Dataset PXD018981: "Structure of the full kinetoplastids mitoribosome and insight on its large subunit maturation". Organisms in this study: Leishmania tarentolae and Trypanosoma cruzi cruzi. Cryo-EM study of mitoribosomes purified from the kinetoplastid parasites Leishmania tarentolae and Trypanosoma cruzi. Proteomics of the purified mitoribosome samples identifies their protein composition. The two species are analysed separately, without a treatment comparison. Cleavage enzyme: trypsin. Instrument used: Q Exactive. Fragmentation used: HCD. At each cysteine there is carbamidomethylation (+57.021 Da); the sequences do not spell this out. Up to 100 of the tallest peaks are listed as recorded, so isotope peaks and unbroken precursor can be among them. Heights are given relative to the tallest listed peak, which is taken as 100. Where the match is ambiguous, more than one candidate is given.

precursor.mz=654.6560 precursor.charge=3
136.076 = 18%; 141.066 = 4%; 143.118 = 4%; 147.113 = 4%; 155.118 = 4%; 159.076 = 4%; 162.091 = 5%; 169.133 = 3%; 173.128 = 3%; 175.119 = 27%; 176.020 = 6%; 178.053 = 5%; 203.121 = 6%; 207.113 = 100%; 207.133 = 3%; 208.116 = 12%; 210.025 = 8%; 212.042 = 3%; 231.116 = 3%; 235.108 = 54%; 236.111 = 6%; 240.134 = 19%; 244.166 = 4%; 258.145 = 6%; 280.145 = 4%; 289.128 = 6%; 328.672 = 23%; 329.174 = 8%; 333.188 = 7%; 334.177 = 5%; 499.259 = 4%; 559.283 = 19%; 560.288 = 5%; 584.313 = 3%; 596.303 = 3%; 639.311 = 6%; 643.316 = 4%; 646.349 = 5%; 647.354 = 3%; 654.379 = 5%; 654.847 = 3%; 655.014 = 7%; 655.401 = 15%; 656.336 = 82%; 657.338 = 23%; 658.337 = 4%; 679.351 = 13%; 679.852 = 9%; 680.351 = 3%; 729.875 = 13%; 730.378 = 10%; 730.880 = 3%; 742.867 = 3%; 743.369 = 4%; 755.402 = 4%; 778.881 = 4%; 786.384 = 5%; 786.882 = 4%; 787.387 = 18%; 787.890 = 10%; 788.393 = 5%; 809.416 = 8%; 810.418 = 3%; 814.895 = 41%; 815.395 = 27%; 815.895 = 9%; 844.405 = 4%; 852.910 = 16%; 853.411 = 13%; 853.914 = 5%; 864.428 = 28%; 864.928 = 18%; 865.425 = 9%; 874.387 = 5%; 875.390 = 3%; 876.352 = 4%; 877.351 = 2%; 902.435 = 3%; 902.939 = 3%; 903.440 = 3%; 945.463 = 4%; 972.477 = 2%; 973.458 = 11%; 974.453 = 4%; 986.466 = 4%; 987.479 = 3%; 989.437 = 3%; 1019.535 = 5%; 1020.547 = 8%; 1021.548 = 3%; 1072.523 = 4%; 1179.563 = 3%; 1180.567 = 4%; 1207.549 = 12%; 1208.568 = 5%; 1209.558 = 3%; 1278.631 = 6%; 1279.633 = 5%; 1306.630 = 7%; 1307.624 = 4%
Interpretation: SFVGSAVRGDCAVPPESAR
Conf.: very strong
PTMs: only the fixed ones; Elemental formula: C82H132N26O28S; Calculated monoisotopic mass: 1960.9425 Da; Precursor error: +1.9 ppm; Explained intensity: 65%; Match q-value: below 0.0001; Source protein: DUF4139 domain-containing protein (LtaPh_3010400, A0A640KT96); Protein's organism: Leishmania tarentolae; Measured neutral mass: 1960.946 Da
Fragment ions:
175.119: y1
333.188: y3
559.283: y5
280.145: y5(2+)
656.336: y6
328.672: y6(2+)
755.402: y7
986.466: y9
742.867: y14(2+)
786.384: y15(2+)
814.895: y16(2+)
864.428: y17(2+)
235.108: b2
334.177: b3
1207.549: b12
1306.630: b13
639.311: y6-NH3
809.416: y8-NH3
207.113: a2
1179.563: a12
1278.631: a13
141.066: internal SA-H2O
159.076: internal SA
240.134: internal SAV-H2O
258.145: internal SAV
208.116: a2 iso1
236.111: b2 iso1
329.174: y6(2+) iso1
560.288: y5 iso1
657.338: y6 iso1
658.337: y6 iso2
743.369: y14(2+) iso1
786.882: y15(2+) iso1
810.418: y8-NH3 iso1
815.395: y16(2+) iso1
815.895: y16(2+) iso2
864.928: y17(2+) iso1
865.425: y17(2+) iso2
1180.567: a12 iso1
1279.633: a13 iso1
1307.624: b13 iso1